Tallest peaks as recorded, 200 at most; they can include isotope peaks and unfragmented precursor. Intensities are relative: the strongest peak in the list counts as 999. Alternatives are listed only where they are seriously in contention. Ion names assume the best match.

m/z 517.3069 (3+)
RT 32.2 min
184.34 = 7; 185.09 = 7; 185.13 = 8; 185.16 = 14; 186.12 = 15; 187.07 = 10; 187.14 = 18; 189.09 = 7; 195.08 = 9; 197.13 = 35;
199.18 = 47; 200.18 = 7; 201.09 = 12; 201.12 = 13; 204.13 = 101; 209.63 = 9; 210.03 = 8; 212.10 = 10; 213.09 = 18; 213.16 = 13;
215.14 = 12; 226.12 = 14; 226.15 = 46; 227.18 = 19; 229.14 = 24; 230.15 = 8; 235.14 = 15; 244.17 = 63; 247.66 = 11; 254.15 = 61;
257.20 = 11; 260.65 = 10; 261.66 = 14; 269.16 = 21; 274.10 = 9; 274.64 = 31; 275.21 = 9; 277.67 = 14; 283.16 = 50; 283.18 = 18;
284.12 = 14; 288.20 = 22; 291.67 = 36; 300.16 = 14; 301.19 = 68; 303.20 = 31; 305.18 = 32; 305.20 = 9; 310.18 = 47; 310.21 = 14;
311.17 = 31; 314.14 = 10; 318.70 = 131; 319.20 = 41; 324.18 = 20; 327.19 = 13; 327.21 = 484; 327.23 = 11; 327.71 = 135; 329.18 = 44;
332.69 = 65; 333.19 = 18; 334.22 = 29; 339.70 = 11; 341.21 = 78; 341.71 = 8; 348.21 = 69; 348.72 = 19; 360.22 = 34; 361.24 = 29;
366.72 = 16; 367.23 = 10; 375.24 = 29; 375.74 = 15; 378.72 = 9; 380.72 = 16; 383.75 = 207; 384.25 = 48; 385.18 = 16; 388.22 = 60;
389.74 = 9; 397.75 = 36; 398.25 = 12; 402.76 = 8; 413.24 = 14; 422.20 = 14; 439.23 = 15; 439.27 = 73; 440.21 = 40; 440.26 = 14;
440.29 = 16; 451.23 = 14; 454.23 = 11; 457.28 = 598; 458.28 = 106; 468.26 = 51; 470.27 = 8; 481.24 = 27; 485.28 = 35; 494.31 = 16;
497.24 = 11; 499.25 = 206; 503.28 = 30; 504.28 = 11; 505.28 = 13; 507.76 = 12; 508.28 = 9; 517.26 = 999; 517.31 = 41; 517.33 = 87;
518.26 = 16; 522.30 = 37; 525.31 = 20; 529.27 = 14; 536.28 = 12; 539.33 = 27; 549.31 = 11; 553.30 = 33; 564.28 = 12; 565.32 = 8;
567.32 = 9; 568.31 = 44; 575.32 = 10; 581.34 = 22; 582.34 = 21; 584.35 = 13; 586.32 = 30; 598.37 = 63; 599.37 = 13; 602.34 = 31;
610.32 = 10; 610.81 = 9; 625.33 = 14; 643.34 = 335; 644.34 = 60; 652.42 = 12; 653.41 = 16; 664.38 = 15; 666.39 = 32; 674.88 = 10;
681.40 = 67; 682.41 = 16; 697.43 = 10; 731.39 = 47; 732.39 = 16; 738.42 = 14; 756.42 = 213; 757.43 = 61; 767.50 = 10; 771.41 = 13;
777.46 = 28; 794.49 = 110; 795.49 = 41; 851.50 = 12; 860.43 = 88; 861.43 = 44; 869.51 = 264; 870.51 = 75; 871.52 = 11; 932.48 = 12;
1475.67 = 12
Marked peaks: y2 +GK (204.13), y3 +V (303.20), y4 +G (360.22), y5 +P (457.28), y5++ (229.14), y6 +E (586.32), y7 +G (643.34), y8 +I (756.42), y8++ (378.72), y9 +L (869.51), b2 +KK (257.20), b3++ +N (186.12), b4 +N (485.28), b5++ +P (291.67), b6 +V (681.40), b6++ (341.21), b7 +L (794.49), b7++ (397.75), y6-H2O (568.31), y7-H2O (625.33), y8-H2O (738.42), y9-H2O (851.50), b4-NH3 (468.26), b5-NH3++ (283.16), b6-NH3 (664.38), b6-NH3++ (332.69), b7-NH3 (777.46), a6 (653.41), precursor+++ (517.31), internal-VL-CO (185.16), internal-GE (187.07), internal-PV (197.13), internal-LI-CO (199.18), internal-NP (212.10), internal-VL (213.16), internal-LI (227.18), internal-PGV (254.15), internal-GEP (284.12), internal-IGE (300.16), internal-PVL (310.21), internal-NPV (311.17), internal-LIGE (413.24), internal-LI-CO isotope (200.18), b6-NH3++ isotope (333.19), b6++ isotope (341.71), b7++ isotope (398.25), y5 isotope (458.28), y7 isotope (644.34), b6 isotope (682.41), y8 isotope (757.43), b7 isotope (795.49), y9 isotope (870.51), y9 2nd isotope (871.52)
Top hit: KKNNPVLIGEPGVGK
Estimated confidence: secure
Modifications: none; Chemical formula: C69H120N20O20; Monoisotopic mass: 1548.8988 Da; Bond coverage: 12 of 14; Protein match: ATP-dependent Clp protease, ATP-binding subunit ClpC (clpC, Q8KFX9); Residues: 222-236; Protein's organism: Chlorobaculum tepidum; Order taken from the database: G14-K15

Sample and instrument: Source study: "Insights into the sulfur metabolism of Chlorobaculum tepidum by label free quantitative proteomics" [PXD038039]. Species of origin: Chlorobaculum tepidum TLS. Sample details: material: extracellular sulfur globules; time: 40 hours post incubation. Proteolytic enzyme: trypsin. Precursor fragmentation: HCD.